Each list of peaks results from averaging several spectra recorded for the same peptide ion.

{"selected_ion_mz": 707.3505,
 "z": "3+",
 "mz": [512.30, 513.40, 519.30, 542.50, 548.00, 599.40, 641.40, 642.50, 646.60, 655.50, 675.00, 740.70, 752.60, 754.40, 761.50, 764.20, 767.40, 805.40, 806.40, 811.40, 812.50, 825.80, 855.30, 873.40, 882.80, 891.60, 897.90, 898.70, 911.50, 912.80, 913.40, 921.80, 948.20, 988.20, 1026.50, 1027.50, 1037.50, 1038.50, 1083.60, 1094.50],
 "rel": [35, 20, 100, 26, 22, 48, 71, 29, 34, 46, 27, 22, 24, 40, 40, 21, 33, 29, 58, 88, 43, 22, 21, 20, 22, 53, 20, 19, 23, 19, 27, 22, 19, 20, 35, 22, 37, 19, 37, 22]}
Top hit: KPIPYPAGSDGPEGLEAYMK
Reliability: 99%
Calculated mass: 2119.0296 Da
Explained intensity: 70%
Cleavages seen: 11 of 19
From protein: Probable glucose-6-phosphate 1-dehydrogenase C7.13c (SPAC3C7.13c, O14137)
Organism: Schizosaccharomyces pombe
Peak assignments:
y4: 512.30
y9^2: 519.30
b11^2: 542.50
y10^2: 548.00
b5: 599.40
y5: 641.40
y5 isotope: 642.50
b13^2: 655.50
b14-H2O^2: 675.00
b15^2: 740.70
y6: 754.40
y15^2: 761.50
b7: 767.40
y7: 811.40
y7 isotope: 812.50
y17^2: 891.60
b9: 911.50
y18^2: 948.20
b10: 1026.50
b10 isotope: 1027.50
y9: 1037.50
y9 isotope: 1038.50
b11: 1083.60
y10: 1094.50

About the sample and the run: Biological source: Schizosaccharomyces pombe. Fragmentation by CID. Fragments were measured at unit resolution, so match them within 0.5 m/z.